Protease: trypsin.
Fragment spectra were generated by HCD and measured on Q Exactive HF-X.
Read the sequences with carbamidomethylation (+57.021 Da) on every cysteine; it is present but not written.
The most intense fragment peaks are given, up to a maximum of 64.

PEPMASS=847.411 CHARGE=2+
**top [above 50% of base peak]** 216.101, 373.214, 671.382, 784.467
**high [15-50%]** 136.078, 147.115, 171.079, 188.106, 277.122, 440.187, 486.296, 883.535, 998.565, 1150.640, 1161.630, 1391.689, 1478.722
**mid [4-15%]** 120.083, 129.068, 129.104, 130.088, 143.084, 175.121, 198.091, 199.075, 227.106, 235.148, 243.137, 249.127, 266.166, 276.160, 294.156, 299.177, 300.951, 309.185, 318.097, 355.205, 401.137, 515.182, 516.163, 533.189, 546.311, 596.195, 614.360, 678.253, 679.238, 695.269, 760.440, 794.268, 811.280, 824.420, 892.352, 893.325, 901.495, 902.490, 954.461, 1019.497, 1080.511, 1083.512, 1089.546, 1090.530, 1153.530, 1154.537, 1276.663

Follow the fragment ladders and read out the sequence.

For precursor m/z 847.411 and charge 2+: neutral mass 1692.807 Da.

Reading from the C-terminal end, the y series starts at water plus a proton (19.018):
y1 147.115: +128.097 = K
y2 276.160: +129.045 = E
y3 373.214: +97.054 = P
y4 486.296: +113.082 = L/I
y5 614.360: +128.064 = Q
y6 671.382: +57.022 = G
y7 784.467: +113.085 = L/I
y8 883.535: +99.068 = V
y9 998.565: +115.030 = D
y10 1161.630: +163.065 = Y
y11 1276.663: +115.033 = D
y12 1391.689: +115.026 = D
y13 1478.722: +87.033 = S
Taking the last y ion from MH+ leaves 215.09 = perhaps N + T, or Q + S (order unknown)

Reading from the N-terminal end, the b series starts at a proton (1.007):
b2 216.101: +215.094 = perhaps N + T, or Q + S (order unknown)
b(n) 533.189: +317.088 = a stretch of undetermined residues
b(n) 811.280: +278.091 = perhaps D + Y, or F + M, or M + M(+15.99) (order unknown)

So far the sequence reads [215.094]SDDYDVLGQLPEK, with masses in place of the unread parts. L is written for L/I.

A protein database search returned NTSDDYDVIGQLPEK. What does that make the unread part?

- NT: calculated 215.091, observed 215.094
Total: 1692.784 Da calculated, 1692.807 Da from the precursor.

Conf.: secure
Fragment matches: 373.214 = y3, 671.382 = y6, 216.101 = b2, 784.467 = y7, 188.106 = a2, 998.565 = y9, 486.296 = y4, 1478.722 = y13, 1161.630 = y10, 883.535 = y8, 136.078 = imm(Y), 147.115 = y1, 1391.689 = y12, 1276.663 = y11, 893.325 = b8-NH3, 129.104 = y1-H2O, 227.106 = internal-PE, 533.189 = b5, 515.182 = b5-H2O, 318.097 = internal-SDD, 811.280 = b7, 516.163 = b5-NH3, 198.091 = b2-H2O, 199.075 = b2-NH3, 355.205 = y3-H2O, 614.360 = y5, 299.177 = internal-IGQ, 678.253 = b6-H2O, 130.088 = y1-NH3, 892.352 = b8-H2O, 276.160 = y2, 401.137 = b4-NH3